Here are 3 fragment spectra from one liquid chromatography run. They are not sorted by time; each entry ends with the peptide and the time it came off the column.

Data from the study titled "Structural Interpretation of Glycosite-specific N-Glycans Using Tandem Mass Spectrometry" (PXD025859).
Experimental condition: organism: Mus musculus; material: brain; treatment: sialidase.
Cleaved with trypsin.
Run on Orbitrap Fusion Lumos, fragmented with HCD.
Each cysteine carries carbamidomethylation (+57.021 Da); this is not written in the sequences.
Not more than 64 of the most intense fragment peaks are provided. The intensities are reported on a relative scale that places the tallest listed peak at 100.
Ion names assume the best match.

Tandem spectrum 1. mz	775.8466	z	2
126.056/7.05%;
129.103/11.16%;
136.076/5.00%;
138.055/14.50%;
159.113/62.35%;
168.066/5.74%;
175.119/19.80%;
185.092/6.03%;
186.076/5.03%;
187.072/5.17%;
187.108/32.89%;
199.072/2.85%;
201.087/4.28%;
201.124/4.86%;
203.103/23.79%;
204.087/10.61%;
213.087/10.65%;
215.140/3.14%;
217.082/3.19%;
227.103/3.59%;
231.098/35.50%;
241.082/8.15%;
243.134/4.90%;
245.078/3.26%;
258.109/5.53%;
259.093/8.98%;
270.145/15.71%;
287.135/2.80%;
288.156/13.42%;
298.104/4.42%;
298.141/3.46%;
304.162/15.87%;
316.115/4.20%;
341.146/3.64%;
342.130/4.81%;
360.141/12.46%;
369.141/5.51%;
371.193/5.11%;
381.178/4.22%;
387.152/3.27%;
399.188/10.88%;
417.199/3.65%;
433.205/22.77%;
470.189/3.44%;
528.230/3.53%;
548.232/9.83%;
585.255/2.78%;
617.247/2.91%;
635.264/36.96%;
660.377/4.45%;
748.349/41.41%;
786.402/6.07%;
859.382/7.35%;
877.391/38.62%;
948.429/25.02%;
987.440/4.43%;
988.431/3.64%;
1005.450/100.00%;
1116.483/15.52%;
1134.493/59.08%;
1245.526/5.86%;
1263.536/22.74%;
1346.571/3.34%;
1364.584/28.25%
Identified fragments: 175.119 = y1 +R, 304.162 = y2 +E, 433.205 = y3 +E, 548.232 = y4 +N(deam), 635.264 = y5 +S, 748.349 = y6 +L, 877.391 = y7 +E, 948.429 = y8 +A, 1005.450 = y9 +G, 1134.493 = y10 +Q(deam), 1263.536 = y11 +E, 1364.584 = y12 +T, 187.108 = b2 +SV, 288.156 = b3 +T, 417.199 = b4 +E, 287.135 = y2-NH3, 859.382 = y7-H2O, 987.440 = y9-H2O, 988.431 = y9-NH3, 1116.483 = y10-H2O, 1245.526 = y11-H2O, 1346.571 = y12-H2O, 270.145 = b3-H2O, 399.188 = b4-H2O, 528.230 = b5-H2O, 585.255 = b6-H2O, 159.113 = a2, 187.072 = internal Q(deam)G, 201.087 = internal AE, 201.124 = internal VT, 203.103 = internal TE-CO, 213.087 = internal TE-H2O, 215.140 = internal EL-CO, 217.082 = internal N(deam)E-CO, 231.098 = internal TE, 241.082 = internal EQ(deam)-H2O, 243.134 = internal EL, 245.078 = internal N(deam)E, 258.109 = internal Q(deam)GA, 259.093 = internal EQ(deam), 298.104 = internal EQ(deam)G-H2O, 316.115 = internal EQ(deam)G, 342.130 = internal TEQ(deam)-H2O, 360.141 = internal TEQ(deam), 371.193 = internal GAEL, 387.152 = internal EQ(deam)GA
Call: SVTEQ(deam)GAELSN(deam)EER
Confidence: 0.99
RT: 43.7 min

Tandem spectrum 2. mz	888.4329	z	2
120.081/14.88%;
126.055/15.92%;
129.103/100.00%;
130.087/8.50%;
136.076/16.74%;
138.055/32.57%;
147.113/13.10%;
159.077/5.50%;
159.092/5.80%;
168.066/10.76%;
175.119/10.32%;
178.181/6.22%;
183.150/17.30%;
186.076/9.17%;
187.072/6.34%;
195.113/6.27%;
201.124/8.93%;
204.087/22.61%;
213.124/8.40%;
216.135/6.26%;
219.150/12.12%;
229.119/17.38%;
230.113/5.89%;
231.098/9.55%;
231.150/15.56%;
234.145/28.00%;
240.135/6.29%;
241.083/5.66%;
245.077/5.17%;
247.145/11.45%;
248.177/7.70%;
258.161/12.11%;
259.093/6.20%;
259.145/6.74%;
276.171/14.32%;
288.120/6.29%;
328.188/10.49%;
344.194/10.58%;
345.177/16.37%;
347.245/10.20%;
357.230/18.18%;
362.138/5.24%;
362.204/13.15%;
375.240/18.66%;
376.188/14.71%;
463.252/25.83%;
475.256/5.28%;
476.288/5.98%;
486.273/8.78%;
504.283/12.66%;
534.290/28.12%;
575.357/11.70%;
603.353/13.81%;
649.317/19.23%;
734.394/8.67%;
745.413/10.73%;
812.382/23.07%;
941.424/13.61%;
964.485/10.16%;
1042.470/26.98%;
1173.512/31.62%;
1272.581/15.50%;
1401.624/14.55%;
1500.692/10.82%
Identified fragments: 147.113 = y1 +K, 234.145 = y2 +S, 362.204 = y3 +Q, 463.252 = y4 +T, 534.290 = y5 +A, 649.317 = y6 +N(deam), 812.382 = y7 +Y, 941.424 = y8 +E, 1042.470 = y9 +T, 1173.512 = y10 +M, 1272.581 = y11 +V, 1401.624 = y12 +E, 1500.692 = y13 +V, 276.171 = b2 +KF, 375.240 = b3 +V, 504.283 = b4 +E, 603.353 = b5 +V, 734.394 = b6 +M, 964.485 = b8 +TE, 129.103 = y1-H2O, 130.087 = y1-NH3, 216.135 = y2-H2O, 344.194 = y3-H2O, 345.177 = y3-NH3, 258.161 = b2-H2O, 259.145 = b2-NH3, 357.230 = b3-H2O, 486.273 = b4-H2O, 248.177 = a2, 347.245 = a3, 476.288 = a4, 575.357 = a5, 159.077 = internal N(deam)A-CO, 187.072 = internal N(deam)A, 201.124 = internal VE-CO, 219.150 = internal FV-CO, 229.119 = internal VE, 230.113 = internal TQ, 231.098 = internal TE, 247.145 = internal FV, 288.120 = internal N(deam)AT, 328.188 = internal VEV, 362.138 = internal MTE, 376.188 = internal FVE, 475.256 = internal FVEV, 120.081 = imm F, 136.076 = imm Y
Call: KFVEVMTEYN(deam)ATQSK
Confidence: 0.98
RT: 52.9 min

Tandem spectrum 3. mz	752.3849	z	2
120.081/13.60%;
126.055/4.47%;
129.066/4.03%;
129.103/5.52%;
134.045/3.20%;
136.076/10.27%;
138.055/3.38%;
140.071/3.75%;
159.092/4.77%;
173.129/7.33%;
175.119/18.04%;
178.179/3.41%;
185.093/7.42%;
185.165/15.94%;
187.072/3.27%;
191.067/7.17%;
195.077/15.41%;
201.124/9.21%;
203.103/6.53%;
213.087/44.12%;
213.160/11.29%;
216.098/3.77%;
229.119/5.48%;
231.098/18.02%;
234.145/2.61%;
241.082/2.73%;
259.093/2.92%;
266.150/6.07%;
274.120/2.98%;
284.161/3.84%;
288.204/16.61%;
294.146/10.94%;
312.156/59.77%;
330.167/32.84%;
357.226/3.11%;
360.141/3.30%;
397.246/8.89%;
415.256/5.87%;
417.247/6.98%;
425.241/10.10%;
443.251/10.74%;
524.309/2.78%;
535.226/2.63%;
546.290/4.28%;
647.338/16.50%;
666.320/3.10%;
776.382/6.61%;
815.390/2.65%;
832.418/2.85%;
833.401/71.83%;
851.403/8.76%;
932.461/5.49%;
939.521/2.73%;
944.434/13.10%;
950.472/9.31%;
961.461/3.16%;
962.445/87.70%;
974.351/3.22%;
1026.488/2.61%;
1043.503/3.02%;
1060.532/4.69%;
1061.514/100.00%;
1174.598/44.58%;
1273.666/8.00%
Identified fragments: 175.119 = y1 +R, 288.204 = y2 +I, 417.247 = y3 +E, 546.290 = y4 +E, 647.338 = y5 +T, 776.382 = y6 +Q(deam), 833.401 = y7 +G, 962.445 = y8 +E, 1061.514 = y9 +V, 1174.598 = y10 +I, 1273.666 = y11 +V, 231.098 = b2 +ET, 330.167 = b3 +V, 443.251 = b4 +I, 815.390 = y7-H2O, 944.434 = y8-H2O, 1043.503 = y9-H2O, 213.087 = b2-H2O, 312.156 = b3-H2O, 425.241 = b4-H2O, 524.309 = b5-H2O, 203.103 = a2, 415.256 = a4, 173.129 = internal TV-CO, 185.165 = internal VI-CO, 187.072 = internal EG, 201.124 = internal TV, 213.160 = internal VI, 229.119 = internal VE, 241.082 = internal EE-H2O, 259.093 = internal EE, 360.141 = internal Q(deam)TE
Call: ETVIVEGQ(deam)TEEIR
Confidence: 0.99
RT: 53.6 min